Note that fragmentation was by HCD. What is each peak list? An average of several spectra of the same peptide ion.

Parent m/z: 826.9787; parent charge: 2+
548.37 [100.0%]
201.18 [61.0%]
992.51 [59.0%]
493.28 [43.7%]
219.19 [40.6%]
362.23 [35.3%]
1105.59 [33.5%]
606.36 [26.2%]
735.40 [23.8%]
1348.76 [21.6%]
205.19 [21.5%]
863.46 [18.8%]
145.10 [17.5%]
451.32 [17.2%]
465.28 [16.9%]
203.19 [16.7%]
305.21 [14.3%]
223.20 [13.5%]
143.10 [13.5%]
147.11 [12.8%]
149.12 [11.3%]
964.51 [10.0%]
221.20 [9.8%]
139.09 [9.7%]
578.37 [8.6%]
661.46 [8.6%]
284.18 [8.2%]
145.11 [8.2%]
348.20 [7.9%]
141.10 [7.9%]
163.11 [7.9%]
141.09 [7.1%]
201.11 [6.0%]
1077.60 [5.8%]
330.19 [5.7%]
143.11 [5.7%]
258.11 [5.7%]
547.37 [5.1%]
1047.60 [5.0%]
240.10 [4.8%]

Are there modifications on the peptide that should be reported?
Yes, the peptide bears an iTRAQ 8-plex tag on the N-terminus and an iTRAQ 8-plex tag on K9.

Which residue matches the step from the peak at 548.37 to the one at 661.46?
The gap amounts to 113.09; the matching residue is leucine or isoleucine (L/I) at residue mass 113.08.

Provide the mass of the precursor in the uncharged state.
The neutral mass is 1651.943 Da, from (m/z − 1.00728) × 2.

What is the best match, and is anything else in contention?
1. [iTRAQ8plex]-GMIEQEIPK[iTRAQ8plex] - secure

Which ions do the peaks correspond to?
- y2, 548.37
- b6, 992.51
- b2, 493.28
- b1, 362.23
- b7, 1105.59
- b3, 606.36
- b4, 735.40
- b5, 863.46
- y1, 451.32
- a2, 465.28
- cleaved tag, 305.21
- a6, 964.51
- a3, 578.37
- y3, 661.46
- a7, 1077.60
- internal EQ, 258.11
- y6, 1047.60
- internal EQ-H2O, 240.10

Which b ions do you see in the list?
b1, b2, b3, b4, b5, b6 and b7.